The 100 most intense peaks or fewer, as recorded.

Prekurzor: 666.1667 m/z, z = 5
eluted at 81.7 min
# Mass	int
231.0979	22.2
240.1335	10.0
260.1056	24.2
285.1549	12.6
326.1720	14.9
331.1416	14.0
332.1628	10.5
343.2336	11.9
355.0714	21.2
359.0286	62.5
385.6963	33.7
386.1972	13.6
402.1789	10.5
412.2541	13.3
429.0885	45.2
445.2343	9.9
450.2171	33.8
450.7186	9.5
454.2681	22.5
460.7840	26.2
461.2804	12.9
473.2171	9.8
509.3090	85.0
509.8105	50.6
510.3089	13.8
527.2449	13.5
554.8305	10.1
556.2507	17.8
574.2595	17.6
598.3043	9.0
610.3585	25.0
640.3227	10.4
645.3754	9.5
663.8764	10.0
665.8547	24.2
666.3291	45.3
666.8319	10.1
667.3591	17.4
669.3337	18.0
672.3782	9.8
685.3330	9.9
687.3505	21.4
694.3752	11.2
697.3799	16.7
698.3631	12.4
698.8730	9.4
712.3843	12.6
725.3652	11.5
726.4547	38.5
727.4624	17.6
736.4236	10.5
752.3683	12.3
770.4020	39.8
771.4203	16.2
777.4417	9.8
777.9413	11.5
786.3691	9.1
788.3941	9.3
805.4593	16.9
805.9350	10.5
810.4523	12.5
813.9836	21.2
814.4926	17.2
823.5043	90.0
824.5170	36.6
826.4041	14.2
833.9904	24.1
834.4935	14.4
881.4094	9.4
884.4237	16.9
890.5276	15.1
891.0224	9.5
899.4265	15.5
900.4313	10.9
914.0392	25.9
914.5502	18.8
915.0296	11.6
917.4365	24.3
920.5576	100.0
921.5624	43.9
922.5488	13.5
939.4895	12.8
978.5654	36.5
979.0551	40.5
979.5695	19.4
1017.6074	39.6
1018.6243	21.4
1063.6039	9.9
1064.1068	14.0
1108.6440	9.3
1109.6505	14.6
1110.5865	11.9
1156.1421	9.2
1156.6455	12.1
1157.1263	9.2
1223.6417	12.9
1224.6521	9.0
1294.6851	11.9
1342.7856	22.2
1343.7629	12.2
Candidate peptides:
* MQAAATLTEVANGIESLGVKPDLPPPPSKAPVK (firm)
Mods: none
Monoisotopic mass: 3325.7956 Da
Mass error: +0.5 ppm
Matched intensity: 48%
Bonds covered: 19 of 32
Organism: Mus musculus
Measured neutral mass: 3325.797 Da
Peak labels: 343.2336 y3 | 726.4547 y7 | 823.5043 y8 | 412.2541 y8^2+ | 920.5576 y9 | 460.7840 y9^2+ | 1017.6074 y10 | 509.3090 y10^2+ | 1342.7856 y13 | 813.9836 y16^2+ | 914.0392 y18^2+ | 978.5654 y19^2+ | 1063.6039 y21^2+ | 1156.1421 y23^2+ | 260.1056 b2 | 331.1416 b3 | 402.1789 b4 | 473.2171 b5 | 574.2595 b6 | 687.3505 b7 | 788.3941 b8 | 917.4365 b9 | 805.4593 y16-NH3^2+ | 556.2507 b6-H2O | 669.3337 b7-H2O | 899.4265 b9-H2O | 231.0979 internal-TE | 285.1549 internal-VAN | 326.1720 internal-PDL | 454.2681 internal-KPDL | 509.8105 y10^2+ iso1 | 510.3089 y10^2+ iso2 | 727.4624 y7 iso1 | 814.4926 y16^2+ iso1 | 900.4313 b9-H2O iso1 | 921.5624 y9 iso1 | 1064.1068 y21^2+ iso1 | 1156.6455 y23^2+ iso1

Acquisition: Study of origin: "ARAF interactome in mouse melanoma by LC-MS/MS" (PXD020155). organism=Mus musculus. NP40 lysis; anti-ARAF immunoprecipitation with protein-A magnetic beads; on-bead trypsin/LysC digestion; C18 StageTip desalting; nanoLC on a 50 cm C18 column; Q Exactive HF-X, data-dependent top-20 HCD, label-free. The sample: strain: NRAS-mutated mouse melanoma cells; material: cultured melanoma cells; medium: HAM F-12 with 10% fetal bovine serum; extract: anti-ARAF immunoprecipitation, on-bead tryptic digest. The proteins underwent trypsin digestion. The peptide ions were fragmented by HCD; the mass spectrometer was Q Exactive HF-X.